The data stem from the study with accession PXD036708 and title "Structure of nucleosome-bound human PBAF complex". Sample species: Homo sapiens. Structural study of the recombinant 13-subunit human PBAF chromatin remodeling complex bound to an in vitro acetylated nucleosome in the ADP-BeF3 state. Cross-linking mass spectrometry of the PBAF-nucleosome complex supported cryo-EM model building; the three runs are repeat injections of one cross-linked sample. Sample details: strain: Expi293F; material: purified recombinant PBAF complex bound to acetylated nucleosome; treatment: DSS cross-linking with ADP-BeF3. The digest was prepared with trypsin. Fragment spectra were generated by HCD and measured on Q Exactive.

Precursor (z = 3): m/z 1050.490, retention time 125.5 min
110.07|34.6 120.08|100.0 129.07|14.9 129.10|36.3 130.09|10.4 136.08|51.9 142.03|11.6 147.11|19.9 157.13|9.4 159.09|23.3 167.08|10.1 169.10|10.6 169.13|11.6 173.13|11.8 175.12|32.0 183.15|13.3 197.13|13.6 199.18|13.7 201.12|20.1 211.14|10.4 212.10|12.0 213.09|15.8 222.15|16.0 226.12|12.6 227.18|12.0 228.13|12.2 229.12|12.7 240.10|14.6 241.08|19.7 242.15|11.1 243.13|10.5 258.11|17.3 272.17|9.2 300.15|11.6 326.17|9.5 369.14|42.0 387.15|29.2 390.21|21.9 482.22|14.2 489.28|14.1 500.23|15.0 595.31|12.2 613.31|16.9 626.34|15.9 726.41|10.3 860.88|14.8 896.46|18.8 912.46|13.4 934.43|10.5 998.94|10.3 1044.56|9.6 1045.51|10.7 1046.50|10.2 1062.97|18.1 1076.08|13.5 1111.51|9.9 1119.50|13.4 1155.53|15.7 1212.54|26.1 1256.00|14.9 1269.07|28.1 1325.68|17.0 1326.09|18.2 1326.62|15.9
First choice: EEQLLLDAIEQFGFGNWEDM(ox)AAHVGASR
Reliability: good
Modifications: oxidation on M20; Theoretical neutral mass: 3148.4560 Da; Matched intensity: 60%; Bonds covered: 12 of 27; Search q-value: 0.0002; From protein: Transcriptional adapter 2-beta (TADA2B, Q86TJ2); Taxon: Homo sapiens
Labelled peaks: Imm-H at 110.07 | Imm-F at 120.08 | int. GA at 129.07 | Imm-W at 159.09 | y_1 at 175.12 | int. LL-CO at 199.18 | int. LD-CO at 201.12 | int. LL at 227.18 | int. VGA at 228.13 | int. LD at 229.12 | int. EQ-H2O at 240.10 | b_2-H2O at 241.08 | int. QL at 242.15 | int. IE at 243.13 | int. EQ at 258.11 | int. LDA at 300.15 | b_3-H2O at 369.14 | b_3 at 387.15 | y_4 at 390.21 | b_4-H2O at 482.22 | y_5 at 489.28 | b_4 at 500.23 | b_5-H2O at 595.31 | b_5 at 613.31 | y_6 at 626.34 | b_6 at 726.41 | y_16 2+ at 860.88 | b_8 at 912.46 | y_17 2+ at 934.43 | y_19 2+ at 1062.97 | y_20 2+ at 1119.50 | y_22 2+ at 1212.54 | y_23 2+ at 1269.07